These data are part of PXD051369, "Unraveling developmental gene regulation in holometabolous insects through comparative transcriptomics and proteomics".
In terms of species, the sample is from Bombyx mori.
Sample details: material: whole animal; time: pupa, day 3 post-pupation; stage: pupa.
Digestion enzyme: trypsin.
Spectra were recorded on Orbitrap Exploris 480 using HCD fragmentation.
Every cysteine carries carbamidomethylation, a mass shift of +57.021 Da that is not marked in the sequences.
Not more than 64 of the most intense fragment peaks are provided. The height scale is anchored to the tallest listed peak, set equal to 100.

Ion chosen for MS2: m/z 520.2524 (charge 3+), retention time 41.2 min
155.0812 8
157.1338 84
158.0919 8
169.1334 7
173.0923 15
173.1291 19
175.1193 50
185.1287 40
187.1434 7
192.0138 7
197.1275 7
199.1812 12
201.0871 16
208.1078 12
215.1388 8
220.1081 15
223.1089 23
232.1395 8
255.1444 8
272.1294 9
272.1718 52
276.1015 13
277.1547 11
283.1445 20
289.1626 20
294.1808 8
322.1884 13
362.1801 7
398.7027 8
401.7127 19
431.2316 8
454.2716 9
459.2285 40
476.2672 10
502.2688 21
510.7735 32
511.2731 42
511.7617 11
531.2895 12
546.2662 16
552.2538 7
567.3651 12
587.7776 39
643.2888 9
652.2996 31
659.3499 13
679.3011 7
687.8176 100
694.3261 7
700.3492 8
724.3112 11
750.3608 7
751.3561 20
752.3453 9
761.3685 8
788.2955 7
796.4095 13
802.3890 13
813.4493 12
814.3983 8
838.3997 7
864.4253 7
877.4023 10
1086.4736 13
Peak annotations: 175.1193 y1 +R, 289.1626 y2 +N, 531.2895 y4 +LE, 401.7127 y6++ +RD, 459.2285 y7++ +D, 552.2538 y9++ +AD, 587.7776 y10++ +A, 652.2996 y11++ +E, 687.8176 y12++ +A, 185.1287 b2 +AL, 158.0919 y1-NH3, 1086.4736 y9-NH3, 643.2888 y11-H2O++, 679.3011 y12-NH3++, 157.1338 a2, 173.0923 internal AE-CO, 201.0871 internal AE
Suggested sequence: ALAEAADDRDLENR
Posterior probability: 99%
Theoretical neutral mass: 1557.7383 Da | Intensity explained: 46% | Backbone bonds with an ion: 9 of 13 | Protein's organism: Bombyx mori | Observed mass: 1557.735 Da | Stretches of unproven order: A1-L2, A6-D7, R9-D10, L11-E12